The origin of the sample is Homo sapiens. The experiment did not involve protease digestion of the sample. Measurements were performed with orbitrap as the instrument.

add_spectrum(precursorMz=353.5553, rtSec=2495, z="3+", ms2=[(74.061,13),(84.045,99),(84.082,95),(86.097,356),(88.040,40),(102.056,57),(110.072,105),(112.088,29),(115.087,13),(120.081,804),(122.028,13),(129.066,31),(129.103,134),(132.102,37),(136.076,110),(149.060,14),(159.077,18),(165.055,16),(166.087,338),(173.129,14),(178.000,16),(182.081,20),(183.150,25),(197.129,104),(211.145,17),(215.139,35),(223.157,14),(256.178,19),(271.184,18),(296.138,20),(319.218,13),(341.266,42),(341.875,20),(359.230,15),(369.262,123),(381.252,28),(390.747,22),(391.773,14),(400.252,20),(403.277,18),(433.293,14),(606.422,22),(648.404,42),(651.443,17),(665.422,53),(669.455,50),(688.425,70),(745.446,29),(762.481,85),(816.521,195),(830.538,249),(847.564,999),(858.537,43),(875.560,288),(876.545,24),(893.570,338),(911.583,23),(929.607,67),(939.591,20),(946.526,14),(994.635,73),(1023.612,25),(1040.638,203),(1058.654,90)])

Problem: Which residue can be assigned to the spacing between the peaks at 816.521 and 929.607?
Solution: With a residue mass of 113.084, leucine or isoleucine (L/I) matches the gap of 113.086.

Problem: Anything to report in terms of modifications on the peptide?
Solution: None to report.

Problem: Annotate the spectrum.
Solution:
imm(F) 120.081
imm(L/I) 86.097
y1 166.087
b7 893.570
b7-H2O 875.560
y6 816.521
imm(E-H2O) 84.045
imm(K-NH3) 84.082
parent 1058.654
b6-H2O 762.481
y5 688.425
y7 929.607
a1 102.056
b5-H2O 665.422
a2 215.139
imm(R-NH3) 112.088
internal-PL-CO 183.150
b7-NH3 876.545
b6^2 390.747
y6-NH3^2 400.252
internal-PL 211.145

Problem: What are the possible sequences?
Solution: EIKRRPLF [99%]

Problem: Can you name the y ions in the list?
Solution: y1, y5, y6 and y7.

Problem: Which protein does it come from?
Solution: Protein mono-ADP-ribosyltransferase TIPARP (TIPARP, Q7Z3E1), residues 398 to 405.

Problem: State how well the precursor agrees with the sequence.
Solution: The m/z should be 353.5538 in theory, so the error is +4.2 ppm.